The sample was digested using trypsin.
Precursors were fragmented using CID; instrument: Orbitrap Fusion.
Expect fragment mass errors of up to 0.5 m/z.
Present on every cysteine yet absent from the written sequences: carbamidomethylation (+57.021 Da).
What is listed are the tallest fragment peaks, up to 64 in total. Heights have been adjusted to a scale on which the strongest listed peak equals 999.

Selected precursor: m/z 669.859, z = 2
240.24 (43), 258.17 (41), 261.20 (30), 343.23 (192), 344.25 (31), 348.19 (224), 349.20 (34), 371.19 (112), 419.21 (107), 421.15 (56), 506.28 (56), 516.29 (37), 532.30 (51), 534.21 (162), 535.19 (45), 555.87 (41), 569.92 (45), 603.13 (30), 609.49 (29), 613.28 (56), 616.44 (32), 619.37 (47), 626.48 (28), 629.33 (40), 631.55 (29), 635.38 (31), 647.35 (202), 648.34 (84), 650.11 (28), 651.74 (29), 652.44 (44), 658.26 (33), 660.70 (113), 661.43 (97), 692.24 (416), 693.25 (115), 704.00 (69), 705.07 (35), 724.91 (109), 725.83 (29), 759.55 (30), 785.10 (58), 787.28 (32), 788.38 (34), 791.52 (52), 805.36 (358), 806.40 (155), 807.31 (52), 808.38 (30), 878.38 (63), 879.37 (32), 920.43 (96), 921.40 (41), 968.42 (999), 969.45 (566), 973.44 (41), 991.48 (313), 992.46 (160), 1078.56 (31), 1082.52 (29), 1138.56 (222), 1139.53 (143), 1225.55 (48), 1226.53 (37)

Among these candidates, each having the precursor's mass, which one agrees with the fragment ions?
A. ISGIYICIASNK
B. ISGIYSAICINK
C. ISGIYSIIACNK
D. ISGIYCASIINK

A

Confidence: 0.99
Annotated peaks: [(258.17, "b3"), (261.20, "y2"), (343.23, "a4"), (348.19, "y3"), (371.19, "b4"), (419.21, "y4"), (506.28, "a5"), (516.29, "b5-H2O"), (532.30, "y5"), (534.21, "b5"), (535.19, "b5 iso1"), (569.92, "y10++"), (613.28, "y11++"), (619.37, "a6"), (629.33, "b6-H2O"), (647.35, "b6"), (648.34, "b6 iso1"), (660.70, "precursor-H2O++"), (692.24, "y6"), (693.25, "y6 iso1"), (787.28, "y7-H2O"), (788.38, "y7-NH3"), (805.36, "y7"), (806.40, "y7 iso1"), (920.43, "b8"), (921.40, "b8 iso1"), (968.42, "y8"), (969.45, "y8 iso1"), (973.44, "b9-H2O"), (991.48, "b9"), (992.46, "b9 iso1"), (1078.56, "b10"), (1138.56, "y10"), (1139.53, "y10 iso1"), (1225.55, "y11"), (1226.53, "y11 iso1")]